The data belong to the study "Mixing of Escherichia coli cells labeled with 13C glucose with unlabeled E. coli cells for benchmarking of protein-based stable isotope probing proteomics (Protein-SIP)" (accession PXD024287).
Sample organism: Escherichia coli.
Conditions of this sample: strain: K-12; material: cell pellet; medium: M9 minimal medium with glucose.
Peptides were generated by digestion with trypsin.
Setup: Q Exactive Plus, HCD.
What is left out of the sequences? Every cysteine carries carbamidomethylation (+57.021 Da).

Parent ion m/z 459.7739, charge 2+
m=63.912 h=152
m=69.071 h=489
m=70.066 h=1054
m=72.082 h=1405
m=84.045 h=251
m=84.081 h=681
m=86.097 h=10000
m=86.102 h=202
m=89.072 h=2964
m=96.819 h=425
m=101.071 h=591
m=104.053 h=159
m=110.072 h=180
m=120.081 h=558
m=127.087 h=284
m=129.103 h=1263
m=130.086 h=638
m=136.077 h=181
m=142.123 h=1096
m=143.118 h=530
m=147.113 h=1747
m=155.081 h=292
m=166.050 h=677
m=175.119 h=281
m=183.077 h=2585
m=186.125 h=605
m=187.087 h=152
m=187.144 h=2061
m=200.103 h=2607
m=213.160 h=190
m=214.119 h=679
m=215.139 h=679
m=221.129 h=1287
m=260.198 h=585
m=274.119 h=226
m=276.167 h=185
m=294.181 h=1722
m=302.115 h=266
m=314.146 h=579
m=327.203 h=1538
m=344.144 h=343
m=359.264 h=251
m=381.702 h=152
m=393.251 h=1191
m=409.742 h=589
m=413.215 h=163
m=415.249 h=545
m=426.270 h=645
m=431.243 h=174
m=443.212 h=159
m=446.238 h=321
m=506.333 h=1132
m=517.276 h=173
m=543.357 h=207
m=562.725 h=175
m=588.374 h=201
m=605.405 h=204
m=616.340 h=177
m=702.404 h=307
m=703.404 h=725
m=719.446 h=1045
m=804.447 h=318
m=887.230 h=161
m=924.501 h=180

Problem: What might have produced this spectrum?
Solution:
1. AQNVIVFK (very strong)

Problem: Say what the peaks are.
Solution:
mz,ion
72.082,immonium V
84.045,immonium Q-NH3
84.081,immonium K-NH3
86.097,immonium L/I
101.071,immonium Q
120.081,immonium F
129.103,y1-H2O
130.086,y1-NH3
147.113,y1
183.077,b2-NH3
186.125,int. NV-CO
200.103,b2
213.160,int. VI
214.119,int. NV
294.181,y2
314.146,b3
327.203,int. NVI
393.251,y3
413.215,b4
426.270,int. NVIV
506.333,y4
588.374,y5-NH3
605.405,y5
719.446,y6

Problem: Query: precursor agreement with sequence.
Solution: From the calculated m/z, 459.7740, an error of -0.2 ppm follows.

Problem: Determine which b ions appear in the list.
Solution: b2, b3 and b4.

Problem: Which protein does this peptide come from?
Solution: NAD(P) transhydrogenase subunit beta (pntB, P0AB69), residues 417 to 424.